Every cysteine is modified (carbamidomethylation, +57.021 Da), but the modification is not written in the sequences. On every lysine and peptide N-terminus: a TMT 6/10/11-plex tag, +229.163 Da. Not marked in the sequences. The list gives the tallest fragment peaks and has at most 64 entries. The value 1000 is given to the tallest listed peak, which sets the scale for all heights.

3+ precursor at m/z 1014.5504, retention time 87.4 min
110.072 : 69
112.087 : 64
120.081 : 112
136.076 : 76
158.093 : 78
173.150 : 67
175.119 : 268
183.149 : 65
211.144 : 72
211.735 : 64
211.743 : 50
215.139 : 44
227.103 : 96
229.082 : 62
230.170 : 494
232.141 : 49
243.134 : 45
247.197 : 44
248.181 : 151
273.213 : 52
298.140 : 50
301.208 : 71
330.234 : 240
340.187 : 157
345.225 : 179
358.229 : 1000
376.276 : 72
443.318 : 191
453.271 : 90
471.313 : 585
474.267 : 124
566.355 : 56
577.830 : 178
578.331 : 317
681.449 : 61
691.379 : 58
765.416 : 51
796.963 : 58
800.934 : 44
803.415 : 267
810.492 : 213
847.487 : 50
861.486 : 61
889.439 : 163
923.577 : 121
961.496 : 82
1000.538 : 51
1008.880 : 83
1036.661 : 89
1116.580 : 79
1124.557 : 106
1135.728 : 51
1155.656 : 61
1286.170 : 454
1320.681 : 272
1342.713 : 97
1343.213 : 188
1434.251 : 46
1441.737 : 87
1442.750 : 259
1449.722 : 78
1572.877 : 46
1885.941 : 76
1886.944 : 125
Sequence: QIPLEILVEGDREPVYGSTLEELGR
Match confidence: 0.99
Other contenders: none close
Modifications: only the fixed ones
Calculated monoisotopic mass: 3040.6284 Da
Share of listed intensity explained: 74%
Cleavages seen: 17 of 24
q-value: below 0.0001
Measured neutral mass: 3040.629 Da
Residues the ladder does not order: P3-L4, G10-D11, P14-V15, G17-E21
Fragment annotation: y1 = 175.119, y2 = 232.141, y3 = 345.225, y4 = 474.267, y9 = 961.496, y10 = 1124.557, y12 = 1320.681, y13 = 1449.722, y14²⁺ = 803.415, y16²⁺ = 889.439, y20²⁺ = 1116.580, y23²⁺ = 1286.170, y24²⁺ = 1342.713, b1 = 358.229, b2 = 471.313, b4 = 681.449, b5 = 810.492, b6 = 923.577, b7 = 1036.661, b8 = 1135.728, b12²⁺ = 796.963, b13²⁺ = 861.486, y1-NH3 = 158.093, a1 = 330.234, a2 = 443.318, p-NH3³⁺ = 1008.880, int IP-CO = 183.149, int IP = 211.144, int TL = 215.139, int EP = 227.103, int LE = 243.134, int PLE = 340.187, int IPLE = 453.271, int PLEIL = 566.355, immonium R-NH3 = 112.087, immonium Y = 136.076, intact tag = 230.170, y24²⁺ 13C = 1343.213

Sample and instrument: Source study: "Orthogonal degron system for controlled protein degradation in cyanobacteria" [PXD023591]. Material from Synechococcus elongatus PCC 7942 = FACHB-805 was analysed. Recorded for this sample: strain: PCC 7942; method: TMT labelling, nanoLC-MS/MS Q Exactive HF-X, HCD DDA; mixed conditions: uninduced, 2 h induced, 4 h induced degron system (3 replicates each). Proteolytic enzyme: trypsin.